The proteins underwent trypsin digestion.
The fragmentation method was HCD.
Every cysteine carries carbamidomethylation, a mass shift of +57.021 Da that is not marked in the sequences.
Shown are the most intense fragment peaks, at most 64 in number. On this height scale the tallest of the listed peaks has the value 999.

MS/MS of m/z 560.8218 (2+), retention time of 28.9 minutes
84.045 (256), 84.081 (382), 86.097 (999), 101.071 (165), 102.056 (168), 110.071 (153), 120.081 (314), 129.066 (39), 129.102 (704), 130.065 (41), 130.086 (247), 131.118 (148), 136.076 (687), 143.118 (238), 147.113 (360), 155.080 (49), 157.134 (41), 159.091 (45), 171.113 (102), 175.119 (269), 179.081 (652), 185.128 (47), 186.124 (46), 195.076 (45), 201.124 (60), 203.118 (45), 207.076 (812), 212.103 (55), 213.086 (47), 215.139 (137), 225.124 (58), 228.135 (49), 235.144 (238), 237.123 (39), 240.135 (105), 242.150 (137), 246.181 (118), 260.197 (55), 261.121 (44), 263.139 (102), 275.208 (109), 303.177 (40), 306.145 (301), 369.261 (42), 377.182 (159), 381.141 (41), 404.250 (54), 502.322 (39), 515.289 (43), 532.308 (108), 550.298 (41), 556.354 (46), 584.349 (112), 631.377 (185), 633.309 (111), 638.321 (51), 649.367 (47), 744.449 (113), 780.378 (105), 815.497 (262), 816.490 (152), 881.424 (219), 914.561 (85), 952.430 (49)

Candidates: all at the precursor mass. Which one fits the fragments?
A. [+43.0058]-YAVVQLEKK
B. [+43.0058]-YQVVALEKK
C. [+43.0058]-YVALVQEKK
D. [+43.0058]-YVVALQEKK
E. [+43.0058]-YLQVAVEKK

Best fit: C
In terms of matched b and y ions, the counts are 7 for A, 5 for B, 10 for C, 8 for D and 5 for E.

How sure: 99%
Fragment annotation:
imm(E-H2O)	84.045
imm(K-NH3)	84.081
imm(L/I)	86.097
imm(Q)	101.071
imm(E)	102.056
y1-H2O	129.102
y1-NH3	130.086
imm(Y)	136.076
internal VA-CO	143.118
y1	147.113
internal AL-CO	157.134
internal VA	171.113
a1	179.081
internal AL	185.128
b1	207.076
internal VQ	228.135
y2	275.208
b2	306.145
b3	377.182
y3	404.250
y4	532.308
y5	631.377
y7	815.497
y8	914.561